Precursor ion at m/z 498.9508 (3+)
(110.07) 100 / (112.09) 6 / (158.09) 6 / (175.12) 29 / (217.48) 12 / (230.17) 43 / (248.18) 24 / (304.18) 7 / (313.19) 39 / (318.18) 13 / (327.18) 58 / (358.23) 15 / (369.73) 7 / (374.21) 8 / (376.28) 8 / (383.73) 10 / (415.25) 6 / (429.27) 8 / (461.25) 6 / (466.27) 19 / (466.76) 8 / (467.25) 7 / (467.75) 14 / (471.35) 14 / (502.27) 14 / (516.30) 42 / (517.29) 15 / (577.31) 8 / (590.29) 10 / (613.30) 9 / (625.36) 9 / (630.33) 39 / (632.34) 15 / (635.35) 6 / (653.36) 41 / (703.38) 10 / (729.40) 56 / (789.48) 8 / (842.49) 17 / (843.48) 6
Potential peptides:
  [+229.1629]-QASHIVQQAQR: 99%
Mods: a TMT 6/10/11-plex tag on the N-terminus | Monoisotopic mass: 1493.8266 Da | Precursor mass error: +2.7 ppm | Share of listed intensity explained: 69% | Bond coverage: 9 of 10 | Order not fixed by the main ion series: A9-Q10
Annotated peaks: 110.07 imm H, 327.18 b4²⁺, 729.40 y6, 230.17 tag ion, 516.30 b3, 653.36 b4, 630.33 y5, 175.12 y1, 842.49 y7, 358.23 b1, 502.27 y4, 318.18 b4-H2O²⁺, 383.73 b5²⁺, 625.36 a4, 613.30 y5-NH3, 374.21 y3, 429.27 b2, 635.35 b4-H2O, 112.09 imm R-NH3, 158.09 y1-NH3

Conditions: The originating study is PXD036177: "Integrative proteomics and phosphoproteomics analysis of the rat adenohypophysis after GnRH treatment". Species: Rattus norvegicus. Recorded for this sample: material: adenohypophysis; multiplexed conditions: negative control and GnRH (gonadorelin) treated. Digestion was done with trypsin. Acquisition: HCD on Q Exactive HF.